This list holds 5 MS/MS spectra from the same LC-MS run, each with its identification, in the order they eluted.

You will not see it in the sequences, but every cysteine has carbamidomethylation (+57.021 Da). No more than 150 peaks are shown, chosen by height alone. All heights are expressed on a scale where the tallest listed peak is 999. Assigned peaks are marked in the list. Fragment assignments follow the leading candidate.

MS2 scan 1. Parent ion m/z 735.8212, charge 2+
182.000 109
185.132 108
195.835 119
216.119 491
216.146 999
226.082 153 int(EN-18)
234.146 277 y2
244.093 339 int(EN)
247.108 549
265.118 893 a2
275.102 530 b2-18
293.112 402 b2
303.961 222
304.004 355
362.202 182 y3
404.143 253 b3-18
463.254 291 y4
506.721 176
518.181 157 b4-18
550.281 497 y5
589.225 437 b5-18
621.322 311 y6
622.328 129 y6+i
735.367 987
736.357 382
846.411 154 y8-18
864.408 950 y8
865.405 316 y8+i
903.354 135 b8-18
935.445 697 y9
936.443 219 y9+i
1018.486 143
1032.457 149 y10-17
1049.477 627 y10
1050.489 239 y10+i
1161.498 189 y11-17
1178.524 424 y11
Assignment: EYENAENASTQSK - 99%
Monoisotopic mass: 1469.6270 Da | Protein match: G kinase-anchoring protein 1 (GKAP1, Q32LE2)

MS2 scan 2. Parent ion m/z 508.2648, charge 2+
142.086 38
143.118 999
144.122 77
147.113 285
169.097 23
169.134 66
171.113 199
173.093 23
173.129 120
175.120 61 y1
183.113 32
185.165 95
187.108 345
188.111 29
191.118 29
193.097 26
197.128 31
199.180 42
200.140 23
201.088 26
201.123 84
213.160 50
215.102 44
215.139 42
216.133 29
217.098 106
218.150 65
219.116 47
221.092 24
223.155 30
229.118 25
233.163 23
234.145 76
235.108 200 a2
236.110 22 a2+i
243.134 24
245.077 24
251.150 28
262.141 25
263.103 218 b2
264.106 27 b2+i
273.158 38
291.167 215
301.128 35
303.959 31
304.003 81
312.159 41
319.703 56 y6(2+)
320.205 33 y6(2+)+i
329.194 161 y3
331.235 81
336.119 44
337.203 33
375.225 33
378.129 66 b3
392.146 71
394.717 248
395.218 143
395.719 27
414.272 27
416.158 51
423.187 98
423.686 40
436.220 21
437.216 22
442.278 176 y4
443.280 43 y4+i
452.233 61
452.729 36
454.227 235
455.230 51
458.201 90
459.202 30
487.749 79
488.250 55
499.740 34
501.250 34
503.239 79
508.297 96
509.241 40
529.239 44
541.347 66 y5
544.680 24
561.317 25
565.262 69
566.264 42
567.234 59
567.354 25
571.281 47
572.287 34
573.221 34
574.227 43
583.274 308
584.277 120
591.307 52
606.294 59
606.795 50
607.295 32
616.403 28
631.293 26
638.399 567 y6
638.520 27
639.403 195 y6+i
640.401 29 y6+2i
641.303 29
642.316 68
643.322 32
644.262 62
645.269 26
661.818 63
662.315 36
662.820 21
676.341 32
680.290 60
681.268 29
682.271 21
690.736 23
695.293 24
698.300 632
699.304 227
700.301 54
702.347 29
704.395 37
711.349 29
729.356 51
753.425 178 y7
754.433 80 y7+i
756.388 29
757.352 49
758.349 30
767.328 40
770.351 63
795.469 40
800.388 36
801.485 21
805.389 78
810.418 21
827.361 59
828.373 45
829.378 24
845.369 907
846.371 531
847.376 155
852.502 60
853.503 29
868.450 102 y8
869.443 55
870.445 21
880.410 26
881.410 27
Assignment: FDDPVLGPR - 99%
Monoisotopic mass: 1014.5134 Da | Protein match: Leucine--tRNA ligase, cytoplasmic (LARS1, A0A3S5ZPT9)
Probably co-isolated: GLFDEYGSK, charge 2, m/z 508.24; its peaks: y1 147.113, b2 171.113, y2 234.145, y3 291.167, y4 454.227, y5 583.274, y6 698.300, y7 845.369

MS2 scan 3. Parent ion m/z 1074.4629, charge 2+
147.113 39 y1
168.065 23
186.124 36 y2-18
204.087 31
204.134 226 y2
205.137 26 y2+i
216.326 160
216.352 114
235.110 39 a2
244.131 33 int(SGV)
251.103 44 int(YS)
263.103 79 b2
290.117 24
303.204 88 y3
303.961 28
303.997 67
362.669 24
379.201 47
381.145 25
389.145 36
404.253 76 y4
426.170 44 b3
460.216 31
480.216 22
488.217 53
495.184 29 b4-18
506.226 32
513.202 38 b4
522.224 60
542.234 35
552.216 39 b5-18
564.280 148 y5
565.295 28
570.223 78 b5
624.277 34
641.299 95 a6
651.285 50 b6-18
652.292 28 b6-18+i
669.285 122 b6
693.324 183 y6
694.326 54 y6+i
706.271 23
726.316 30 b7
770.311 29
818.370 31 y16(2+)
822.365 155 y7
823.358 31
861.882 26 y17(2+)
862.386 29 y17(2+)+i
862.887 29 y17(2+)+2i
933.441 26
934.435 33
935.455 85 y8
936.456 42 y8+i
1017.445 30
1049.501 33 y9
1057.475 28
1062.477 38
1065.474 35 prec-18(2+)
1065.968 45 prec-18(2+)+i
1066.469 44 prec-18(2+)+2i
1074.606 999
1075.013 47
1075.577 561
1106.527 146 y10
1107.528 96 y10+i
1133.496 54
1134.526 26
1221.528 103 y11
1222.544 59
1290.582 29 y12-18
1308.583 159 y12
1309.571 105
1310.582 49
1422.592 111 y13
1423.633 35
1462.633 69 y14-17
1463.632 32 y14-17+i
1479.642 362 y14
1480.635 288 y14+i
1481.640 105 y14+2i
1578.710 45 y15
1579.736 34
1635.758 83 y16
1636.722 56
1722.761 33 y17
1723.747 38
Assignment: FDYSGVGNSDGNLEECTVGK - 99%
Monoisotopic mass: 2146.9113 Da | Protein match: Palmitoyl-protein thioesterase ABHD10, mitochondrial (ABHD10, Q5E9H9)

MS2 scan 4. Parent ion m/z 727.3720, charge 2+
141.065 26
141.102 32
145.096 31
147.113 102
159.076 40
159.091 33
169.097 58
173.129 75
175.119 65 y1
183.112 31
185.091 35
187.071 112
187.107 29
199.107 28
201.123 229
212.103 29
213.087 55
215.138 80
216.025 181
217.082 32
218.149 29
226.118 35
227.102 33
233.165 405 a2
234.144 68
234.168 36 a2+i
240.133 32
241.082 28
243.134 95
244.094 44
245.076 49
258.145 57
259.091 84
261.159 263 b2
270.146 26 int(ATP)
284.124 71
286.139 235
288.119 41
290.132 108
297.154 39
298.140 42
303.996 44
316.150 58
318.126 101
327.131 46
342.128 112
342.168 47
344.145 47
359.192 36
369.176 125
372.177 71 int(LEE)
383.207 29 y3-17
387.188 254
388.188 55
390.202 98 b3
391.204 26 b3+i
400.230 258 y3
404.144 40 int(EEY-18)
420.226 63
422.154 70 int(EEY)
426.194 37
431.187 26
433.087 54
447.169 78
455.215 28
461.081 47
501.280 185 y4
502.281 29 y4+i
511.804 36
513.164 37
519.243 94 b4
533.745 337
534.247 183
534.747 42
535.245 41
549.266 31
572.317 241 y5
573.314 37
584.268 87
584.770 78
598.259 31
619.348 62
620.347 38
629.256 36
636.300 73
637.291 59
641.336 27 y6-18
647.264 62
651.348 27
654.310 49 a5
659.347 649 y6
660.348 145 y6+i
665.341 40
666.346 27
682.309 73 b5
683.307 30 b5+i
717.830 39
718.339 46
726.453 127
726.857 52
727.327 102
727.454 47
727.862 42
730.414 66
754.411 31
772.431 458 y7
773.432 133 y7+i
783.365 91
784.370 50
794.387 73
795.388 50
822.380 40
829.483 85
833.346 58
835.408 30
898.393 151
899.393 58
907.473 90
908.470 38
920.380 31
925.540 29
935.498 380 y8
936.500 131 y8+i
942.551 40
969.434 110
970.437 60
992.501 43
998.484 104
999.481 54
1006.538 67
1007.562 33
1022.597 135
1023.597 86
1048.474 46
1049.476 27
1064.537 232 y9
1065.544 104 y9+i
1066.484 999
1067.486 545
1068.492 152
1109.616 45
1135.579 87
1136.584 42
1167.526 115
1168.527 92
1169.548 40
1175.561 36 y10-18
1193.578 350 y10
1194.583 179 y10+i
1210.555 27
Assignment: FLEEYLSATPQR - 99%
Monoisotopic mass: 1452.7249 Da

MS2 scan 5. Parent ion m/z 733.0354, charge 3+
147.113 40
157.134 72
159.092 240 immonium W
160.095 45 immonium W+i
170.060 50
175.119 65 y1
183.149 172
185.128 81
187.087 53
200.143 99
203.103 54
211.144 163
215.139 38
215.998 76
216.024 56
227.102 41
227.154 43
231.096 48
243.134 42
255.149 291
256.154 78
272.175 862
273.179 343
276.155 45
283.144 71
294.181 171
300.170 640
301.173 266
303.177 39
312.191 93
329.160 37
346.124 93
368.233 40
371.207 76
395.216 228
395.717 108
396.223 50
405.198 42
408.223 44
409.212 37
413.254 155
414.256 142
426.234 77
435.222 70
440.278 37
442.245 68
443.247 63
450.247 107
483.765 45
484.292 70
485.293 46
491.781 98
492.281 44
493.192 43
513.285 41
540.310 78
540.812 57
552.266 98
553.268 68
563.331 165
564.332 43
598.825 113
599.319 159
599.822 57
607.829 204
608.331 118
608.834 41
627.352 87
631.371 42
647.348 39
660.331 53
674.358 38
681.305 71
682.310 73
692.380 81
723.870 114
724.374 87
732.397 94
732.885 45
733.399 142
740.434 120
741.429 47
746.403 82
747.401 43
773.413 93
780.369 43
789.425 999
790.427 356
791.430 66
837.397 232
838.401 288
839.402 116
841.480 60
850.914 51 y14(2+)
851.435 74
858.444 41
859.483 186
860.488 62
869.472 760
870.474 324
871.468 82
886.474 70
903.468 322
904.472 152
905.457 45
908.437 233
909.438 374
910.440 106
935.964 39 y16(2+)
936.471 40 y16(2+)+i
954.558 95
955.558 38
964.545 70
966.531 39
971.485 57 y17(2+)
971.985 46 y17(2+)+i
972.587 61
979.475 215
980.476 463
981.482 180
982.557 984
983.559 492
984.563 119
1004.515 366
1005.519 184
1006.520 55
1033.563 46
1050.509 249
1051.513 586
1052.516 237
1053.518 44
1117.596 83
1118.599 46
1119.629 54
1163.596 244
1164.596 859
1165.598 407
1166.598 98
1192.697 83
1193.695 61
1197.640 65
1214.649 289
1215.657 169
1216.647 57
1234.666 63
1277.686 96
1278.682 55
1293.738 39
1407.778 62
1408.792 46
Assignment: [Acetyl]-AAAAAVSEAWPELDLAERER - 90%
Monoisotopic mass: 2196.0811 Da | Protein match: Leucine rich repeat containing 47 (LRRC47, A0AAA9TA93)
Probably co-isolated: WLLAAAGVEFEEK, charge 2, m/z 731.88; its peaks: y1 147.113, y2 276.155, b2 300.170, y3 405.198, b3 413.254, b4 484.292, y4 552.266, y5 681.305, y6 780.369, y7 837.397, y8 908.437, y9 979.475, y10 1050.509, y11 1163.596

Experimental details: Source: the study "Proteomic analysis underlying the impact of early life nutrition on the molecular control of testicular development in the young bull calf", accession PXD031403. Source species: Bos taurus. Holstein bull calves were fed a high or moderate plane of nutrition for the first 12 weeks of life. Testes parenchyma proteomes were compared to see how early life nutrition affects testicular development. Experimental condition: material: testes parenchyma. The digest was prepared with trypsin. Fragmentation was carried out by HCD, with Q Exactive as the instrument.